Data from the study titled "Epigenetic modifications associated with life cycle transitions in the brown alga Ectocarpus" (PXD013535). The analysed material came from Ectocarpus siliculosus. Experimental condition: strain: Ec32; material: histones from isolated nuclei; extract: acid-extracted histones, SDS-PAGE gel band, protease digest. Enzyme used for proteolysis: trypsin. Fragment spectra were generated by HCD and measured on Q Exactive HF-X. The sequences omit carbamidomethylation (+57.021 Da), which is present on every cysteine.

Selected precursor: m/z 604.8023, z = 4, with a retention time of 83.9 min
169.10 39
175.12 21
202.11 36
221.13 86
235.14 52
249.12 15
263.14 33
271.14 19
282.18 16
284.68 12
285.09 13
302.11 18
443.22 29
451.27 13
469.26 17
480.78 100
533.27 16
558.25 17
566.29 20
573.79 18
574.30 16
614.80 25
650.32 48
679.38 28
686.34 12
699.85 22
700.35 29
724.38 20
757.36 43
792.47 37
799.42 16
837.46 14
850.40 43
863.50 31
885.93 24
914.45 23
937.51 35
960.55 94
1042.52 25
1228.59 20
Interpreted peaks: 175.12: y1+ +R | 443.22: y3+ +HM | 558.25: y4+ +D | 686.34: y5+ +K | 799.42: y6+ +L | 914.45: y7+ +D | 1042.52: y8+ +Q | 1228.59: y9+ +W | 614.80: y9++ | 650.32: y10++ +A | 699.85: y11++ +V | 757.36: y12++ +D | 850.40: y13++ +W | 885.93: y14++ +A | 263.14: b2+ +VY | 533.27: b5+ +VGN | 235.14: a2+ | 271.14: internal VGN | 302.11: internal WD | 700.35: y11++ isotope
Sequence: VYVGNLAWDVAWQDLKDHMR [high, 99%]
Modified residues: none | Chemical formula: C110H162N30O30S | Monoisotopic mass: 2415.1794 Da | Precursor error: +0.3 ppm | Intensity explained: 45% | Backbone bonds with an ion: 15 of 19 | Protein's organism: Ectocarpus siliculosus | Order taken from the database: V1-Y2, V3-N5, H18-M19
Probably co-isolated: TFPALLDLYR (2+, m/z 604.84): 249.12: b2+ | 451.27: y3+ | 566.29: y4+ | 679.38: y5+ | 792.47: y6+ | 863.50: y7+ | 960.55: y8+